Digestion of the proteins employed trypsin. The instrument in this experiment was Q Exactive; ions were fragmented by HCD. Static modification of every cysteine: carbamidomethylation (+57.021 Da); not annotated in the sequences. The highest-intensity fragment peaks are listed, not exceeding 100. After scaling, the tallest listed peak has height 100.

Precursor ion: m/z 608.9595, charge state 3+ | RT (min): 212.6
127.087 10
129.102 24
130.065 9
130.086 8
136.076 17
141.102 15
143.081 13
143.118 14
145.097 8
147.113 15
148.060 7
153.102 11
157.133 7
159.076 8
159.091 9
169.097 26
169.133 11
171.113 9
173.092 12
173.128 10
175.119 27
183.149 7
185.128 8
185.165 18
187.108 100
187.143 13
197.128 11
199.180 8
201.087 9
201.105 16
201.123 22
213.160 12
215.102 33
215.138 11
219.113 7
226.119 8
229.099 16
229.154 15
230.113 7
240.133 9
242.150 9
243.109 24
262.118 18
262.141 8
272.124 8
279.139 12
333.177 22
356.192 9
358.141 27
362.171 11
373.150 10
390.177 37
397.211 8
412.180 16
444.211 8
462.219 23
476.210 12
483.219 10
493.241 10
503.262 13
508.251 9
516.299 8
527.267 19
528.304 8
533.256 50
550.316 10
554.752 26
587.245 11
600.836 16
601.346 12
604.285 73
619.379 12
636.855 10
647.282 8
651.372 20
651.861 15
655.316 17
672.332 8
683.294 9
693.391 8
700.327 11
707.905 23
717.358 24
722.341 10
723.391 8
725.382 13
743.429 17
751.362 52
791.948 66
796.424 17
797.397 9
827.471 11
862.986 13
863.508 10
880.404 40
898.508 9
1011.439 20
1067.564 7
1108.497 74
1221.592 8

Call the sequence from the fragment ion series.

The precursor ion (m/z 608.9595, charge 3+) has a neutral mass of 1823.857 Da.

Starting from water plus a proton (19.018), the y series reads from the C-terminus:
y1 147.113: +128.095 = K
y2 262.141: +115.028 = D
y3 333.177: +71.036 = A
y4 462.219: +129.042 = E
y5 533.256: +71.037 = A
y7 751.362: +218.106 = a gap that could be A + F
y8 880.404: +129.042 = E
y9 1011.439: +131.035 = M
y10 1108.497: +97.058 = P
y11 1221.592: +113.095 = L/I
Spacing between the final y ion and MH+: 603.27 = a stretch of undetermined residues

b ladder as read from the N-terminus, with a proton (1.007) as the base:
b2 215.102: +214.095 = a gap that could be D + V
b3 362.171: +147.069 = F
b4 476.210: +114.039 = N
b6 717.358: +241.148 = a gap that could be L/I + Q

Given the precursor mass, the b ion at 476.210 and the y ion at 1221.592 break bonds that are 128.07 apart: Q

So far the sequence reads <gap 214.095>FNQLPME<gap 218.106>AEADK, with masses in place of the unread parts. Leu and Ile weigh the same, so both are written L.

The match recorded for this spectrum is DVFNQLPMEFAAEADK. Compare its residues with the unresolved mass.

Gap 214.095 -> DV (214.095)
Gap 218.106 -> FA (218.106)
Calculated mass 1823.840 Da; observed 1823.857 Da.

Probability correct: 90%
Ion assignments:
129.102 → y1-H2O
130.086 → y1-NH3
147.113 → y1
187.108 → a2
215.102 → b2
262.141 → y2
272.124 → int AAE
333.177 → y3
356.192 → int NQL
358.141 → int PME
362.171 → b3
390.177 → int FNQ
444.211 → y4-H2O
462.219 → y4
476.210 → b4
503.262 → int FNQL
533.256 → y5
554.752 → y10++
587.245 → b5-NH3
647.282 → int PMEFAA
700.327 → b6-NH3
717.358 → b6
751.362 → y7
880.404 → y8
1011.439 → y9
1108.497 → y10
1221.592 → y11